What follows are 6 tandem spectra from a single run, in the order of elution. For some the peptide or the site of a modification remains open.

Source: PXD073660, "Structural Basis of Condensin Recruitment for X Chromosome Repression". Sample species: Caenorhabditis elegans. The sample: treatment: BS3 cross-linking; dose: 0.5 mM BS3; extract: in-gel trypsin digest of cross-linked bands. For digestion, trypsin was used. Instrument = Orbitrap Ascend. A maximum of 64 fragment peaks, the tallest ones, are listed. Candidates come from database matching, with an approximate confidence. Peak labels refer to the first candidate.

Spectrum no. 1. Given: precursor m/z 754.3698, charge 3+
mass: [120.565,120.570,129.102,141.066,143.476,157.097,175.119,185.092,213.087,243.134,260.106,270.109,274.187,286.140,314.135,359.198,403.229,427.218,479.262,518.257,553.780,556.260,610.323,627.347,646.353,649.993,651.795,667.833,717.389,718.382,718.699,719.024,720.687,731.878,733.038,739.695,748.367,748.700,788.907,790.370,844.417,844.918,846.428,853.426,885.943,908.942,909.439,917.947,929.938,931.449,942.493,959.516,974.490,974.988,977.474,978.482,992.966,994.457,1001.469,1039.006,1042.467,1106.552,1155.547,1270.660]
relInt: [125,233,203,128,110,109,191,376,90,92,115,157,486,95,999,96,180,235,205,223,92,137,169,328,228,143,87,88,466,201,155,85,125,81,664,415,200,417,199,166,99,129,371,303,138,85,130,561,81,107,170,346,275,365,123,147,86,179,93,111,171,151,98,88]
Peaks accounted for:
m/z 157.097: a2
m/z 175.119: y1
m/z 185.092: b2
m/z 243.134: int(EL)
m/z 274.187: y2
m/z 286.140: a3
m/z 314.135: b3
m/z 359.198: y6++
m/z 403.229: y3
m/z 427.218: b4
m/z 518.257: y4
m/z 553.780: y9++
m/z 556.260: b5
m/z 610.323: y10++
m/z 646.353: y5
m/z 649.993: y16+++
m/z 651.795: b11++
m/z 667.833: y11++
m/z 717.389: y6
m/z 731.878: y12++
m/z 733.038: prec-CH4SO+++
m/z 748.367: prec-H2O+++
m/z 748.700: prec-NH3+++
m/z 788.907: y13++
m/z 844.417: y14-H2O++
m/z 844.918: y14-NH3++
m/z 846.428: y7
m/z 853.426: y14++
m/z 885.943: y15-CH4SO++
m/z 908.942: y15-H2O++
m/z 909.439: b8-H2O
m/z 917.947: y15++
m/z 929.938: b16++
m/z 942.493: y8-NH3
m/z 959.516: y8
m/z 974.490: y16++
m/z 974.988: y16++ isotope
m/z 994.457: b17++
m/z 1039.006: y17++
m/z 1042.467: b9
m/z 1106.552: y9
m/z 1155.547: b10
m/z 1270.660: y11-CH4SO
Best candidate: [Delta:H(2)C(2)]-TGELEENKDIM[Oxidation]LEAKDEVR
Estimated confidence: 0.85

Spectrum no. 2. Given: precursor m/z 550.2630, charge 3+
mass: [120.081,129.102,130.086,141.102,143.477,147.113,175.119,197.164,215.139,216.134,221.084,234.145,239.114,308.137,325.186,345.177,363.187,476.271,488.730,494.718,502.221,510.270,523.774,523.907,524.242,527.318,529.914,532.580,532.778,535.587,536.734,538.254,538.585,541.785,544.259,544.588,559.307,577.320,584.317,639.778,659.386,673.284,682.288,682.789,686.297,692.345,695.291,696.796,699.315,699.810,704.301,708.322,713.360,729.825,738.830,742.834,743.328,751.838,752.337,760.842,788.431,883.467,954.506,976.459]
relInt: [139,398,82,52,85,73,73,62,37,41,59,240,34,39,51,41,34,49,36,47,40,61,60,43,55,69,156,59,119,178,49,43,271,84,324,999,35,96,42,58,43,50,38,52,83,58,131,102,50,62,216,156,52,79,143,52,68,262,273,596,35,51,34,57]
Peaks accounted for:
m/z 120.081: imm(F)
m/z 129.102: y1-H2O
m/z 130.086: y1-NH3
m/z 147.113: y1
m/z 215.139: int(TL)
m/z 216.134: y2-H2O
m/z 234.145: y2
m/z 345.177: y3-H2O
m/z 363.187: y3
m/z 476.271: y4
m/z 536.734: b9++
m/z 544.259: prec-H2O+++
m/z 544.588: prec-NH3+++
m/z 559.307: y5-H2O
m/z 577.320: y5
m/z 639.778: y11++
m/z 695.291: y12-H2O++
m/z 699.315: b12-H2O++
m/z 699.810: b12-NH3++
m/z 704.301: y12++
m/z 708.322: b12++
m/z 742.834: b13-H2O++
m/z 743.328: b13-NH3++
m/z 751.838: b13++
m/z 752.337: b13++ isotope
m/z 760.842: y13++
Best candidate: KLEVFNTSDTLESK with a calcium ion in place of two protons (+37.947 Da) (unlocalised)
Estimated confidence: 0.90

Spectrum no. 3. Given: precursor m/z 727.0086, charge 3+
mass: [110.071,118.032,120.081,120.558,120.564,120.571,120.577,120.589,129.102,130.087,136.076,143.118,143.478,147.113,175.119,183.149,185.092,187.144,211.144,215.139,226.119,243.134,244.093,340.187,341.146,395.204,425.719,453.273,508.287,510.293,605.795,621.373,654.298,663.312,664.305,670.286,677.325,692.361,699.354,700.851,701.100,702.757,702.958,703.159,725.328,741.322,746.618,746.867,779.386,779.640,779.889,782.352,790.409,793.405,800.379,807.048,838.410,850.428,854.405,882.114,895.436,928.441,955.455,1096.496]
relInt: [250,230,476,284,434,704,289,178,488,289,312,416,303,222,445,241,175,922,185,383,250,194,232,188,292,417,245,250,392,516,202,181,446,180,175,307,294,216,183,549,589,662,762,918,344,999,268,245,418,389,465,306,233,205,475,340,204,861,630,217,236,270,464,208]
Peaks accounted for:
m/z 120.081: imm(F)
m/z 129.102: y1-H2O
m/z 130.087: y1-NH3
m/z 147.113: y1
m/z 183.149: a2
m/z 211.144: b2
m/z 341.146: int(PNE)
m/z 510.293: b4
m/z 670.286: y5
m/z 677.325: y6-CH4SO
m/z 741.322: y6
m/z 790.409: y7-CH4SO
m/z 850.428: b7
m/z 854.405: y7
m/z 955.455: y8
m/z 1096.496: b9
Best candidate: LPIE[Carbamidomethyl]PNEMDQTLANM[Oxidation]FDK
Estimated confidence: 0.35
Not ruled out: LPIEPNE[Carbamidomethyl]MDQTLANM[Oxidation]FDK (prob. 0.20); [Carbamidomethyl]-LPIEPNEMDQTLANM[Oxidation]FDK (prob. 0.10)
Same sequence; the site is what is uncertain.

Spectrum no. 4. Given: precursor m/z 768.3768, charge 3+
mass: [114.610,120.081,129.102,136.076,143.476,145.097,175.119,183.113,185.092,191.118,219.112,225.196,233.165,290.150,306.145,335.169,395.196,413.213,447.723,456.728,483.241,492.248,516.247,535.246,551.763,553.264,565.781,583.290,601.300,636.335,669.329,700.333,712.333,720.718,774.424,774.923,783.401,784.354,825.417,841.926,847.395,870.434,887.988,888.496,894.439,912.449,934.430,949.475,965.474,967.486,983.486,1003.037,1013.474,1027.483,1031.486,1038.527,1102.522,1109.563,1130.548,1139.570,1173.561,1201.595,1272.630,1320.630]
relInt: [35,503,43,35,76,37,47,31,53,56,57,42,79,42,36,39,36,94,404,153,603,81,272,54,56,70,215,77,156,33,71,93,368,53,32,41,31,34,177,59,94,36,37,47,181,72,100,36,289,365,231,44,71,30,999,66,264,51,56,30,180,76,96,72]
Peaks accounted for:
m/z 120.081: imm(F)
m/z 129.102: y1-H2O
m/z 306.145: int(FSA)
m/z 395.196: y3
m/z 516.247: y9++
m/z 535.246: y5-H2O
m/z 551.763: y10++
m/z 553.264: y5
m/z 636.335: y6-CH4SO
m/z 700.333: y6
m/z 783.401: y7-CH4SO
m/z 847.395: y7
m/z 870.434: y8-CH4SO
m/z 934.430: y8
m/z 967.486: y9-CH4SO
m/z 1013.474: b10-H2O
m/z 1031.486: b10
m/z 1038.527: y10-CH4SO
m/z 1102.522: y10
m/z 1109.563: y11-CH4SO
m/z 1130.548: b11
m/z 1173.561: y11
m/z 1201.595: b12
m/z 1272.630: b13
Best candidate: MMPLSAEISAVAAPSFFSAM[Oxidation]TK
Estimated confidence: 0.40

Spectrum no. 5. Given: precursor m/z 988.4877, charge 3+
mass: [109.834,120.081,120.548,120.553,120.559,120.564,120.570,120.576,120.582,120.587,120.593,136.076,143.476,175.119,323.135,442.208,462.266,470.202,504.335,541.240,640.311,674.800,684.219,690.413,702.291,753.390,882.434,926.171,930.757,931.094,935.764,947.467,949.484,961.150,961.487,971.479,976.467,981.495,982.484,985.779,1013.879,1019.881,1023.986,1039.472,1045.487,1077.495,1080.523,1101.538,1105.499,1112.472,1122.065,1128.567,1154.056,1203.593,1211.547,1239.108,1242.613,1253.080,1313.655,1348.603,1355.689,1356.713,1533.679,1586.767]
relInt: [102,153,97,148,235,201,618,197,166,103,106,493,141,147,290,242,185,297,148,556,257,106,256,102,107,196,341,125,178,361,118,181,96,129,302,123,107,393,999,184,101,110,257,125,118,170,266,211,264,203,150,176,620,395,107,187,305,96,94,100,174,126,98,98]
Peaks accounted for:
m/z 120.081: imm(F)
m/z 175.119: y1
m/z 323.135: b3-NH3
m/z 470.202: b4-NH3
m/z 541.240: b5-NH3
m/z 640.311: b6-NH3
m/z 674.800: y11++
m/z 961.487: b18-NH3++
m/z 982.484: prec-H2O+++
m/z 1023.986: y18++
m/z 1080.523: y19++
m/z 1101.538: b10-H2O
m/z 1112.472: y9
m/z 1122.065: y20-CH4SO++
m/z 1154.056: y20++
m/z 1203.593: y21++
m/z 1211.547: y10
m/z 1239.108: y22++
m/z 1348.603: y11
m/z 1533.679: y13
Best candidate: QPNFAVFLSDIVVNAHVSGE[Methyl]C[Carbamidomethyl]ETM[Oxidation]LR
Estimated confidence: 0.20
Not ruled out: QPNFAVFLSDIVVNAHVSGEC[Carbamidomethyl]E[Methyl]TM[Oxidation]LR (prob. 0.20)
Same sequence; the site is what is uncertain.

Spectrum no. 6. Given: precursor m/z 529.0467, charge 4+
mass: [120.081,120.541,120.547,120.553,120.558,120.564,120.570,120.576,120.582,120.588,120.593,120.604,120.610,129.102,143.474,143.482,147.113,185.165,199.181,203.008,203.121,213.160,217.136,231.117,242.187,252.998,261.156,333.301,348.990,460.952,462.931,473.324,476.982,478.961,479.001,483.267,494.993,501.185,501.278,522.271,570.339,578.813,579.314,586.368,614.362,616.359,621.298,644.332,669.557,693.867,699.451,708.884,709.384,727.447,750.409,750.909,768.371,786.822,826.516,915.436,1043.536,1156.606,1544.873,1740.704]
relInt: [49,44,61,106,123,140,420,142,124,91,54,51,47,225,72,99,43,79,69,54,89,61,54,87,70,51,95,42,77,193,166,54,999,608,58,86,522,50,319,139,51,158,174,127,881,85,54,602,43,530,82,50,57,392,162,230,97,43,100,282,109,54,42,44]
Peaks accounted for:
m/z 120.081: imm(F)
m/z 129.102: a1
m/z 147.113: y1
m/z 185.165: int(IV-CO)
m/z 203.121: int(VM-CO)
m/z 213.160: int(IV)
m/z 231.117: int(VM)
m/z 242.187: int(LK)
m/z 261.156: y2
m/z 483.267: b4-H2O
m/z 501.278: b4
m/z 522.271: y8++
m/z 578.813: y9++
m/z 579.314: y9++ isotope
m/z 586.368: a5
m/z 614.362: b5
m/z 621.298: y5
m/z 644.332: y10++
m/z 693.867: y11++
m/z 699.451: a6
m/z 727.447: b6
m/z 750.409: y12++
m/z 750.909: y12++ isotope
m/z 768.371: y6
m/z 826.516: b7
m/z 915.436: y7
m/z 1043.536: y8
Best candidate: [Carbamidomethyl]-VRSTIIVMLKFFC[Carbamidomethyl]SINK
Estimated confidence: 0.60